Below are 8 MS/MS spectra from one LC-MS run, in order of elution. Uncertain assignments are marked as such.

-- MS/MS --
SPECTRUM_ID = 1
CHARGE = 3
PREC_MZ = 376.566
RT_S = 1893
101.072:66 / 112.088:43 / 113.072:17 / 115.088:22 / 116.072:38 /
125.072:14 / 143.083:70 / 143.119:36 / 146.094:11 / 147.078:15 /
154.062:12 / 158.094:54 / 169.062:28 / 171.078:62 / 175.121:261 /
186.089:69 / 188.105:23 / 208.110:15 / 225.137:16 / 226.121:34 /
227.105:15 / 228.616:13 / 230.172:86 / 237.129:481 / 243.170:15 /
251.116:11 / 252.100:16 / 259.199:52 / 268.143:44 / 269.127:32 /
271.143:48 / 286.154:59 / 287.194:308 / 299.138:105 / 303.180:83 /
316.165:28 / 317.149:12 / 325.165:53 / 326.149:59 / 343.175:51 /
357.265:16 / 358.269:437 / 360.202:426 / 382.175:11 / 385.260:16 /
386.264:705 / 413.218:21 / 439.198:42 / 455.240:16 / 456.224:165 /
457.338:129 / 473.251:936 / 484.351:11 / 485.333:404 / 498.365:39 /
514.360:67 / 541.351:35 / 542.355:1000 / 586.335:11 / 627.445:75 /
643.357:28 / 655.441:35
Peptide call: [TMT6plex]-GVVGLP[Oxidation]GQR, probability 90%
Modified residues: a TMT 6/10/11-plex tag on the N-terminus and oxidation on P6; Theoretical neutral mass: 1126.6661 Da; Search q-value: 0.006
Assigned peaks: {"101.072": "imm. Q", "112.088": "imm. R-NH3", "143.083": "internal P[Oxidation]G-CO", "158.094": "y1-NH3", "171.078": "internal P[Oxidation]G", "175.121": "y1", "186.089": "internal GQ", "228.616": "y4-NH3(2+)", "230.172": "intact tag", "237.129": "y4(2+)", "259.199": "a1", "286.154": "y2-NH3", "287.194": "b1", "299.138": "internal P[Oxidation]GQ", "303.180": "y2", "343.175": "y3-NH3", "358.269": "a2", "360.202": "y3", "386.264": "b2", "455.240": "y4-H2O", "456.224": "y4-NH3", "457.338": "a3", "473.251": "y4", "485.333": "b3", "514.360": "a4", "542.355": "b4", "586.335": "y5", "627.445": "a5", "643.357": "y6", "655.441": "b5"}

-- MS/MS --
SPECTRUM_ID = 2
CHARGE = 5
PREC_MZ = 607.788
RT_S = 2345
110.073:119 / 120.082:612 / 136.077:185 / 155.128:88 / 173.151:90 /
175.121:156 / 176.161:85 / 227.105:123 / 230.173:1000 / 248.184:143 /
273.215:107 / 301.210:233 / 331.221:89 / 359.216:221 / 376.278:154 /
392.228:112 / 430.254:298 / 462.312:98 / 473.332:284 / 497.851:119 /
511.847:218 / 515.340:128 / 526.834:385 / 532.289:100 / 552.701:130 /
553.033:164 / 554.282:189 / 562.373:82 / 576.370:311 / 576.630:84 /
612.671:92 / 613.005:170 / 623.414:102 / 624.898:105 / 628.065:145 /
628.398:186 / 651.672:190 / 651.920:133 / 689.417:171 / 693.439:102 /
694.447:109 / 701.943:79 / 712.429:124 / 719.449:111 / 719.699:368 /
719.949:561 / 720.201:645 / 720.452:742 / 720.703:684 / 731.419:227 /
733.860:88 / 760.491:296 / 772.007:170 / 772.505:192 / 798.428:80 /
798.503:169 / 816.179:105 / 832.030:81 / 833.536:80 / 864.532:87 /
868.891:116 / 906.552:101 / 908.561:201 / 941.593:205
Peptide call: [TMT6plex]-EAPPAK[TMT6plex]VPEIPK[TMT6plex]K[TMT6plex]PEEK[TMT6plex] selected as M+2, probability 99%
Modified residues: a TMT 6/10/11-plex tag on the N-terminus, a TMT 6/10/11-plex tag on K6, a TMT 6/10/11-plex tag on K12, a TMT 6/10/11-plex tag on K13 and a TMT 6/10/11-plex tag on K17; Theoretical neutral mass: 3031.8660 Da; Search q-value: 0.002
Assigned peaks: {"230.173": "intact tag", "331.221": "a1", "359.216": "b1", "376.278": "y1", "430.254": "b2", "526.834": "b6(2+)", "552.701": "y8(3+)", "553.033": "y8(3+) iso1", "576.370": "b7(2+)", "624.898": "b8(2+)", "628.065": "y10(3+)", "628.398": "y10(3+) iso1", "689.417": "b9(2+)", "731.419": "y4", "772.007": "y7(2+)", "772.505": "y7(2+) iso1", "941.593": "y10(2+)"}

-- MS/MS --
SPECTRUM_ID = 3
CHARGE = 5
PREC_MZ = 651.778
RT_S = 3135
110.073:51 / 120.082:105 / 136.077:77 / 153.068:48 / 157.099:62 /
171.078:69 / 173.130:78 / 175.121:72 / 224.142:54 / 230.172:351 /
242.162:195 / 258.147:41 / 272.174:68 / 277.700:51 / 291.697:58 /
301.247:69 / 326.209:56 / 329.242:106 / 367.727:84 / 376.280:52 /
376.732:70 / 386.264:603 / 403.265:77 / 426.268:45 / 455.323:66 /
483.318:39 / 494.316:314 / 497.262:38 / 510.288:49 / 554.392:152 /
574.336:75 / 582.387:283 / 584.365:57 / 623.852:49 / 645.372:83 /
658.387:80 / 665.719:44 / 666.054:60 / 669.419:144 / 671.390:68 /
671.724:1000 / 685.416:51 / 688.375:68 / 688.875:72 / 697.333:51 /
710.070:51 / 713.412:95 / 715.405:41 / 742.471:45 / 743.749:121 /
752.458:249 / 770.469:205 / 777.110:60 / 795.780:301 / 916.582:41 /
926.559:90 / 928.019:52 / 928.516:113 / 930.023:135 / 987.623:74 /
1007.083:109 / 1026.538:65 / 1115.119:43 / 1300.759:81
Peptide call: [TMT6plex]-VGPVSTVGVTDPK[TMT6plex]EEPTDASSLK[TMT6plex]PR selected as M+1, probability 99%
Modified residues: a TMT 6/10/11-plex tag on the N-terminus, a TMT 6/10/11-plex tag on K13 and a TMT 6/10/11-plex tag on K23; Theoretical neutral mass: 3252.8174 Da; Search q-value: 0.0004
Assigned peaks: {"157.099": "internal VG", "175.121": "y1", "230.172": "intact tag", "258.147": "internal TVG", "272.174": "y2", "301.247": "a1", "329.242": "b1", "386.264": "b2", "455.323": "a3", "483.318": "b3", "494.316": "y7(2+)", "554.392": "a4", "582.387": "b4", "584.365": "internal PK[TMT6plex]E", "669.419": "b5", "671.724": "y14(3+)", "710.070": "y15(3+)", "713.412": "internal PK[TMT6plex]EE", "715.405": "y11(2+)", "742.471": "a6", "743.749": "y16(3+)", "752.458": "b6-H2O", "770.469": "b6", "795.780": "y18(3+)", "916.582": "y6", "926.559": "b8", "987.623": "y7", "1007.083": "y14(2+)", "1115.119": "y16(2+)", "1300.759": "y10"}

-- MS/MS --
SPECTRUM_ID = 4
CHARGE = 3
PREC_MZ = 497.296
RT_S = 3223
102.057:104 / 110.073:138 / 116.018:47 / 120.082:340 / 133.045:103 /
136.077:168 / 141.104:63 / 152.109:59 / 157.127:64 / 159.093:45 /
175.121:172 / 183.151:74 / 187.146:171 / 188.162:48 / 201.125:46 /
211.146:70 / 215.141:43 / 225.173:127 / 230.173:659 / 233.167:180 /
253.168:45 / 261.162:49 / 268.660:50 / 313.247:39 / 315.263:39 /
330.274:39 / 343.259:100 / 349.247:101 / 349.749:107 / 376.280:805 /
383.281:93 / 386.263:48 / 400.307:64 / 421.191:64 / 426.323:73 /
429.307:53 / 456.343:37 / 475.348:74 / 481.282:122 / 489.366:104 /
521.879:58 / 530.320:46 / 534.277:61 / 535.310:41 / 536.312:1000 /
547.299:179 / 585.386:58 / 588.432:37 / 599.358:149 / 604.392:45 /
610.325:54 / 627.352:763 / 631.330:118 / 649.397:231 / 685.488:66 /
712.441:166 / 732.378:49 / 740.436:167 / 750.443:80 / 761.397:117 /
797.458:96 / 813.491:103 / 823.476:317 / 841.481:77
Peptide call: RILDELTLC[Carbamidomethyl]K[TMT6plex], probability 99%
Modified residues: carbamidomethylation on C9 and a TMT 6/10/11-plex tag on K10; Theoretical neutral mass: 1488.8537 Da; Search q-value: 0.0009
Assigned peaks: {"102.057": "imm. E", "133.045": "imm. C(cam)", "187.146": "internal LT-CO", "215.141": "internal LT", "230.173": "intact tag", "253.168": "b2-NH3", "268.660": "y2(2+)", "376.280": "y1", "383.281": "b3", "481.282": "b4-NH3", "536.312": "y2", "599.358": "a5", "610.325": "b5-NH3", "627.352": "b5", "649.397": "y3", "712.441": "a6", "740.436": "b6", "750.443": "y4", "813.491": "a7", "823.476": "b7-H2O", "841.481": "b7"}

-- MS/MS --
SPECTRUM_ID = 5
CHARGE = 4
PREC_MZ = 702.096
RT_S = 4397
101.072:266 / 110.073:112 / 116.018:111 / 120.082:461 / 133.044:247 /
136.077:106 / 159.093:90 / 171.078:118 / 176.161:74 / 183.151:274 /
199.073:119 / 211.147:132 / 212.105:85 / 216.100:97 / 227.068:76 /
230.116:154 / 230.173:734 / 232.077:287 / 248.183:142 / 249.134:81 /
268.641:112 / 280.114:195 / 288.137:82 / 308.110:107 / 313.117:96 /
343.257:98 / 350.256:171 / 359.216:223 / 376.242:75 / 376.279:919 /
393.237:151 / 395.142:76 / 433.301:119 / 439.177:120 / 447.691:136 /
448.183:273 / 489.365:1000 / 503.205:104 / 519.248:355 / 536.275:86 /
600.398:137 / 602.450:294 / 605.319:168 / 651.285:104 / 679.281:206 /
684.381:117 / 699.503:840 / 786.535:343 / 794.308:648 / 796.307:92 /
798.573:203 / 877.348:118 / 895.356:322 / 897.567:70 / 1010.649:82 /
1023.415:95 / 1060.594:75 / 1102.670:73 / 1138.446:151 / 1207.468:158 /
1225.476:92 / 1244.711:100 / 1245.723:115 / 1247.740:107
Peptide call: [TMT6plex]-EC[Carbamidomethyl]C[Carbamidomethyl]DTQDSVAC[Carbamidomethyl]FSTQSPLLK[TMT6plex] selected as M+1, probability 99%
Modified residues: a TMT 6/10/11-plex tag on the N-terminus, carbamidomethylation on C2, carbamidomethylation on C3, carbamidomethylation on C11 and a TMT 6/10/11-plex tag on K20; Theoretical neutral mass: 2803.3232 Da; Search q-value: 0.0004
Assigned peaks: {"101.072": "imm. Q", "120.082": "imm. F", "133.044": "imm. C(cam)", "183.151": "internal PL-CO", "211.147": "internal PL", "212.105": "internal TQ-H2O", "216.100": "internal QS", "230.116": "internal TQ", "230.173": "intact tag", "232.077": "internal AC[Carbamidomethyl]", "280.114": "internal C[Carbamidomethyl]F-CO", "308.110": "internal C[Carbamidomethyl]F", "350.256": "y4(2+)", "359.216": "b1", "376.279": "y1", "395.142": "internal C[Carbamidomethyl]FS", "489.365": "y2", "519.248": "b2", "602.450": "y3", "651.285": "a3", "679.281": "b3", "699.503": "y4", "786.535": "y5", "794.308": "b4", "877.348": "b5-H2O", "895.356": "b5", "897.567": "y6-NH3", "1023.415": "b6", "1102.670": "y8", "1138.446": "b7", "1207.468": "b8-H2O", "1225.476": "b8"}

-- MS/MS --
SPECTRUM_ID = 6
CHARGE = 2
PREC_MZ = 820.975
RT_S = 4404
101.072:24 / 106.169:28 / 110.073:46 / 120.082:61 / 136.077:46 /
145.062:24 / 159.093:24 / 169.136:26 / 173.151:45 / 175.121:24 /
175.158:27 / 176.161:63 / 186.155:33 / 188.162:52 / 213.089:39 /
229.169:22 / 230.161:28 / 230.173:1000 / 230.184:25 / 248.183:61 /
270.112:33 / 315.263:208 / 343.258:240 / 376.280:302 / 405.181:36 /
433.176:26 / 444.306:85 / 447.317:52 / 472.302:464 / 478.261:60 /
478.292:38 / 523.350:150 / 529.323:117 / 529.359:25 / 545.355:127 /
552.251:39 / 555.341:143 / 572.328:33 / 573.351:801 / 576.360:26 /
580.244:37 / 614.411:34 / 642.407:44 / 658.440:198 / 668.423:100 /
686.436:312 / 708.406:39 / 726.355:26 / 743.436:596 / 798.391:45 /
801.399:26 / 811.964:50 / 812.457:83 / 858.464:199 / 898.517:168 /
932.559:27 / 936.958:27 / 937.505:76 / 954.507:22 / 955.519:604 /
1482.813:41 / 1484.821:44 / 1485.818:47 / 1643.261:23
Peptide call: [TMT6plex]-IETIPN[Deamidated]GYFK[TMT6plex], probability 99%
Modified residues: a TMT 6/10/11-plex tag on the N-terminus, deamidation on N6 and a TMT 6/10/11-plex tag on K10; Theoretical neutral mass: 1639.9227 Da; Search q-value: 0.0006
Assigned peaks: {"120.082": "imm. F", "136.077": "imm. Y", "213.089": "internal PN[Deamidated]", "230.173": "intact tag", "270.112": "internal PN[Deamidated]G", "315.263": "a1", "343.258": "b1", "376.280": "y1", "433.176": "internal PN[Deamidated]GY", "444.306": "a2", "472.302": "b2", "478.261": "y6(2+)", "523.350": "y2", "545.355": "a3", "555.341": "b3-H2O", "573.351": "b3", "580.244": "internal PN[Deamidated]GYF", "658.440": "a4", "668.423": "b4-H2O", "686.436": "b4", "743.436": "y4", "811.964": "precursor-H2O(2+)", "812.457": "precursor-NH3(2+)", "858.464": "y5", "898.517": "b6", "955.519": "y6"}

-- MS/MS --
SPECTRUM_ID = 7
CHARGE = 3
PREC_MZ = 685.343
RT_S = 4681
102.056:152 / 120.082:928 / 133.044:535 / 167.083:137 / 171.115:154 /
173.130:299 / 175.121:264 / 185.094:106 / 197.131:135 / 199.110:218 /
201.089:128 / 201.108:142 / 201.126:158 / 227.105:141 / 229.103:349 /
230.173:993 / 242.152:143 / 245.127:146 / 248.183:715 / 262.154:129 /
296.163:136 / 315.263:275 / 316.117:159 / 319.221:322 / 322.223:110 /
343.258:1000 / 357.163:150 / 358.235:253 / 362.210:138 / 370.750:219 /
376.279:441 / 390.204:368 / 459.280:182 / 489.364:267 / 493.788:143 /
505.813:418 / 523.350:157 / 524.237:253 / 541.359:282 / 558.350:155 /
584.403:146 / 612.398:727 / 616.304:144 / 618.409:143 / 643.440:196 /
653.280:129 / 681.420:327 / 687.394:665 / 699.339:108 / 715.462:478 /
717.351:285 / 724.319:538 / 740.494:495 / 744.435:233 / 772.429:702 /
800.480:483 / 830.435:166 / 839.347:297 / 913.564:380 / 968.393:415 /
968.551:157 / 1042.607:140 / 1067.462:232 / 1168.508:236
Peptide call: [TMT6plex]-IPTAC[Carbamidomethyl]ITVEDAEMMSR selected as M+1, probability 99%
Modified residues: a TMT 6/10/11-plex tag on the N-terminus and carbamidomethylation on C5; Theoretical neutral mass: 2051.9893 Da; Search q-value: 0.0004
Assigned peaks: {"102.056": "imm. E", "133.044": "imm. C(cam)", "175.121": "y1", "230.173": "intact tag", "245.127": "y2-NH3", "262.154": "y2", "315.263": "a1", "316.117": "internal EDA", "343.258": "b1", "523.350": "b3-H2O", "524.237": "y4", "541.359": "b3", "584.403": "a4", "612.398": "b4", "653.280": "y5", "724.319": "y6", "744.435": "a5", "772.429": "b5", "839.347": "y7", "968.393": "y8", "968.551": "b7-H2O", "1067.462": "y9", "1168.508": "y10"}

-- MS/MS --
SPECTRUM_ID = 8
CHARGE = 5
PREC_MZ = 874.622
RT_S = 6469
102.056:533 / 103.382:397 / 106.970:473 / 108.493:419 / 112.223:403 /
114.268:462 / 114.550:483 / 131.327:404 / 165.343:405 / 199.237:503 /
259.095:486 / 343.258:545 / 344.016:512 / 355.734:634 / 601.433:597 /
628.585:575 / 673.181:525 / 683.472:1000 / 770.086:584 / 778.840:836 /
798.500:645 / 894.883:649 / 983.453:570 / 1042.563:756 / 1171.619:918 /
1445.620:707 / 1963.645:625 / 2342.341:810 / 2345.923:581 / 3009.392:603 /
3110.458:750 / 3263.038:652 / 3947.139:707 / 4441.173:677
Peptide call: [TMT6plex]-LGLGIDEDEVTAEEPSAAVPDEIPPLEGDEDASRMEEVD selected as M+1, probability 60%
Assigned peaks: {"102.056": "imm. E", "343.258": "b1", "683.472": "b5", "798.500": "b6", "894.883": "y16(2+)", "1042.563": "b8", "1171.619": "b9"}

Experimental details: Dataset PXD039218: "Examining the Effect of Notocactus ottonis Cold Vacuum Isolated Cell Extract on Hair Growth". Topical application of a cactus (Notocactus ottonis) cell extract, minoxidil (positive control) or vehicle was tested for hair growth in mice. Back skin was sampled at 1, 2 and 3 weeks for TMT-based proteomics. The sample: organism: Mus musculus; material: skin; treatment: vehicle (propylene glycol, ethanol, water); time: 1 week; fraction: 4. Digestion of the proteins employed trypsin. Fragment spectra were generated by HCD and measured on Q Exactive.